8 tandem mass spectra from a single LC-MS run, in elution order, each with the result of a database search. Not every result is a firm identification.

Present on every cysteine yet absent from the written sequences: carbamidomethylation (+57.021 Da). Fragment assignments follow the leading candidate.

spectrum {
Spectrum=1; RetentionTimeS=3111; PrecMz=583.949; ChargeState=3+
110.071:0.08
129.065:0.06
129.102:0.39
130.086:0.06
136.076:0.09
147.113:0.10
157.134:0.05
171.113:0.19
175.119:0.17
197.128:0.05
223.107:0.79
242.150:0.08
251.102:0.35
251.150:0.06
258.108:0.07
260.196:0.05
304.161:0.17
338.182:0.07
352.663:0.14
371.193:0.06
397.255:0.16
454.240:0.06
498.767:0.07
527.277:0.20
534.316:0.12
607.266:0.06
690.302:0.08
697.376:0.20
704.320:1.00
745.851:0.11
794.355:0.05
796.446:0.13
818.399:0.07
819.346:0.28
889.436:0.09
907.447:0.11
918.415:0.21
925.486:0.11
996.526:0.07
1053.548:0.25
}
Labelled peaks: y1 175.119, y2 304.161, y5 690.302, y6 818.399, y7 889.436, y12^2+ 745.851
Peptide matches: {"MKTEEELAKEEQER": "90%"}
Looks chimeric with: IGAEVYHHLK/2 at m/z 583.82, with y1 147.113, b2 171.113, b3 242.150, y2 260.196, b4 371.193, y3 397.255, y4 534.316, y5 697.376, y6 796.446, b8 907.447, y7 925.486, y8 996.526, y9 1053.548

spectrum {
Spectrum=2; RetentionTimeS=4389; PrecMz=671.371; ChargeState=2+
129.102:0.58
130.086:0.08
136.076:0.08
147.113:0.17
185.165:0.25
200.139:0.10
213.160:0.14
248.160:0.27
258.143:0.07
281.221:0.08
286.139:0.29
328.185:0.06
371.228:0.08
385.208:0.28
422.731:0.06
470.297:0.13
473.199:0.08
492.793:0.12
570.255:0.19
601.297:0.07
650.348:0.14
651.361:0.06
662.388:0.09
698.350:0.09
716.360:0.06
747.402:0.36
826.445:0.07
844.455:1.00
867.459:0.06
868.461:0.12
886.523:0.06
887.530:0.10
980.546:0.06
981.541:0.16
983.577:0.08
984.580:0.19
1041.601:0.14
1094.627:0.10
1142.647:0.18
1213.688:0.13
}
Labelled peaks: y1 147.113, y5 650.348, y6 747.402, y7 844.455, y7^2+ 422.731, b2 213.160, b3 328.185, b4 385.208, y1-18 129.102, y1-17 130.086, y7-18 826.445, a2 185.165, internal LDG 286.139, internal PPYD 473.199, internal PPPYD 570.255, internal PPYDK 601.297, internal PPPYDK 698.350, imm Y 136.076
Peptide matches: {"VLDGIPPPYDKK": "99%"}

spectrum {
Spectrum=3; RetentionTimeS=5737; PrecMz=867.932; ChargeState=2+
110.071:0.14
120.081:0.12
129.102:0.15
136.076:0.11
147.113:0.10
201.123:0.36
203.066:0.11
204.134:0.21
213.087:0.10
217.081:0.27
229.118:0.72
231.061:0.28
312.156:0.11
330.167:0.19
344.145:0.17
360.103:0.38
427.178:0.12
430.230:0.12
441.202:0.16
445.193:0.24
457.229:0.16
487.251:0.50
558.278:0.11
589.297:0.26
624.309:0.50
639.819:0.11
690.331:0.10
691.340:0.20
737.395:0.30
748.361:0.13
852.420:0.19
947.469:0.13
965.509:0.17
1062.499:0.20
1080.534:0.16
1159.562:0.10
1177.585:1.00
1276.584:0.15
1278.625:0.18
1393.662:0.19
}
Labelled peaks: y1 147.113, y2 204.134, y4 430.230, y5 487.251, y6 624.309, y7 737.395, y8 852.420, y9 965.509, y10 1080.534, y11 1177.585, y11^2+ 589.297, y12 1278.625, y12^2+ 639.819, y13 1393.662, b2 229.118, b4 457.229, b5 558.278, y1-18 129.102, y11-18 1159.562, a2 201.123, internal PD 213.087, internal DT 217.081, internal IDT-18 312.156, internal IDT 330.167, internal DID 344.145, internal PDID 441.202, internal DIDT 445.193, internal PDIDIH 691.340, imm H 110.071
Peptide matches: {"LDIDTPDIDIHGPEGK": "99%"}

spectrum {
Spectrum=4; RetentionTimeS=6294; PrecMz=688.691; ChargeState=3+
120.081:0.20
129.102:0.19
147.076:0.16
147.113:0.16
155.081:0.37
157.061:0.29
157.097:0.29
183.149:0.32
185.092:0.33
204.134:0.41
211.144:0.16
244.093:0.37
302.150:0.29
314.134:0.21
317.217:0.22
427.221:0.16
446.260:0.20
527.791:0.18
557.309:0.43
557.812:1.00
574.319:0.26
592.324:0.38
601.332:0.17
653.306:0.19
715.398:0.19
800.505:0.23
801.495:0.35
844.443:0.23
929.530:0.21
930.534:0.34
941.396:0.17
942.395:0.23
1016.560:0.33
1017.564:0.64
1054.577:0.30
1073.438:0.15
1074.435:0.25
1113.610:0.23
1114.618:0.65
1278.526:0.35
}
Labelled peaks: y1 147.113, y7 715.398, y8 844.443, y10 1054.577, y10^2+ 527.791, y1-18 129.102, y3-18^2+ 157.097
Peptide matches: {"AAENGAQSAPLPLEGVDISPK": "60%"}

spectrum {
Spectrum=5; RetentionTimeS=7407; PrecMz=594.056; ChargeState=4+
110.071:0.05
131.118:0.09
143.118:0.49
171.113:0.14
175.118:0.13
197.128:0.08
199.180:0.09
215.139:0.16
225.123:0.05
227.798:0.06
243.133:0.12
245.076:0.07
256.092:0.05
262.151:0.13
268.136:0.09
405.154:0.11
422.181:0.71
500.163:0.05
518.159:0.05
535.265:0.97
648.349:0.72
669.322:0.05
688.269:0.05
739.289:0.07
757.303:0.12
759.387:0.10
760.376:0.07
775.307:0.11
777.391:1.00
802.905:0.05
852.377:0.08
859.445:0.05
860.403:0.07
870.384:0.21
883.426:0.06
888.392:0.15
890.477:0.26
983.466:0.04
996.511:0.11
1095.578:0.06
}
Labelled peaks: y1 175.118, y7 883.426, y8 996.511, y9 1095.578, y14^2+ 802.905, y15^2+ 859.445, b2-17 225.123, imm H 110.071
Peptide matches: {"LQEDGLLADVSHVIVDEVHER": "90%"}
Looks chimeric with: GLGTDEDSLIEIICSR/3 at m/z 593.29, with b2 171.113, y2 262.151, y3 422.181, y4 535.265, y5 648.349, b8 775.307, y6 777.391, b9 888.392, y7 890.477

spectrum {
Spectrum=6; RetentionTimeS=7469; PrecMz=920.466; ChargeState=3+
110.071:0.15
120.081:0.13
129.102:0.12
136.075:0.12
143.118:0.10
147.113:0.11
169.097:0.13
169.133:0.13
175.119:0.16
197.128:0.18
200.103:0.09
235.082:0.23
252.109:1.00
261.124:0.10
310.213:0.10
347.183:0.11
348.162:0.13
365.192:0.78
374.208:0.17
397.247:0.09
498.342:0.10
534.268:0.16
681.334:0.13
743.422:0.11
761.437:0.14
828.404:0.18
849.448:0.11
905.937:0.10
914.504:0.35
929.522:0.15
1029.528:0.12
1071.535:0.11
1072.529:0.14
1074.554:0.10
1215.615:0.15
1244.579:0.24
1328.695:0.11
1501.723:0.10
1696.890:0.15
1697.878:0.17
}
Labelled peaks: y1 147.113, y4 534.268, y5 681.334, y6 828.404, y8 1072.529, y10 1244.579, y13 1501.723, b2 252.109, b3 365.192, b7 761.437, b9 929.522, y1-18 129.102, b2-17 235.082, b3-18 347.183, b7-18 743.422, internal PA 169.097, internal PV-28 169.133, internal PV 197.128, internal IPV 310.213, internal PVLS 397.247, imm H 110.071, imm F 120.081, imm Y 136.075
Peptide matches: {"NHIPVLSPALTDGSLGDMIFFHSYK": "90%"}

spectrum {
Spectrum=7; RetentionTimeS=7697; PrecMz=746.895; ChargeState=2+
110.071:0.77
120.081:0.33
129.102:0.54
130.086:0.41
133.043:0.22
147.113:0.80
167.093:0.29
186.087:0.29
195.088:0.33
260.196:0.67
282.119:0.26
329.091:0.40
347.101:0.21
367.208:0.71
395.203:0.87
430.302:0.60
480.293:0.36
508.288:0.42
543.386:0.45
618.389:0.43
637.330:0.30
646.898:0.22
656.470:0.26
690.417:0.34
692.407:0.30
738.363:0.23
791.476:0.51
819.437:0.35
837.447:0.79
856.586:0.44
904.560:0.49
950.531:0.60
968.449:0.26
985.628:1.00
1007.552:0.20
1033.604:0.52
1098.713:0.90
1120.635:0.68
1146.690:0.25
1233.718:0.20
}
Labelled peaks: y5 692.407, y6 791.476, y7 904.560, y8 1033.604, y9 1146.690, b3 347.101, b3-18 329.091, imm C(cam) 133.043
Peptide matches: {"EGCLEIVLQYLR": "90%"}

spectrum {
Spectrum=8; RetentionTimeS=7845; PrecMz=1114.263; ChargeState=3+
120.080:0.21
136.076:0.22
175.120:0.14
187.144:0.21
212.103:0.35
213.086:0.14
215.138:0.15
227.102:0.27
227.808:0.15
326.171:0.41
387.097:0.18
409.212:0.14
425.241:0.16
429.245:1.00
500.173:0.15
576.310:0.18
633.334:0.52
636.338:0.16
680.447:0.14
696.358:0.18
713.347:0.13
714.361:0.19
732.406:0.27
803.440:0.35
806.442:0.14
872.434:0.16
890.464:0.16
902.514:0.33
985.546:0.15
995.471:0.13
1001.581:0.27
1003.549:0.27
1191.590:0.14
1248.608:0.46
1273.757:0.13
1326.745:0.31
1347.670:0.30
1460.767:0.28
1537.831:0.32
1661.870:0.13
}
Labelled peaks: y5 429.245, y6 576.310, y7 633.334, y8 732.406, y9 803.440, y10 902.514, y11 1001.581, y14 1326.745, y16 1537.831, b2 215.138, b9 890.464, b10 1003.549, b10-18 985.546, a2 187.144, internal PN 212.103, internal PE 227.102, internal PEV 326.171, internal PEVV 425.241, internal PNPEVV 636.338, imm F 120.080, imm Y 136.076
Peptide matches: {"TISSAGPLYLPESSSLLSPNPEVVVAVGFPGAGK": "90%"}

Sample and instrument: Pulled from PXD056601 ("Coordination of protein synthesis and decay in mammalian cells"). Source organism: Mus musculus. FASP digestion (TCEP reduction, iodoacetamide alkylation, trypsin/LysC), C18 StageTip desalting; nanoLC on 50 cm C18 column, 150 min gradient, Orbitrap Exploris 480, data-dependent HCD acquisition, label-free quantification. Digestion of the proteins employed trypsin. Fragmentation was carried out by HCD, with Orbitrap Exploris 480 as the instrument.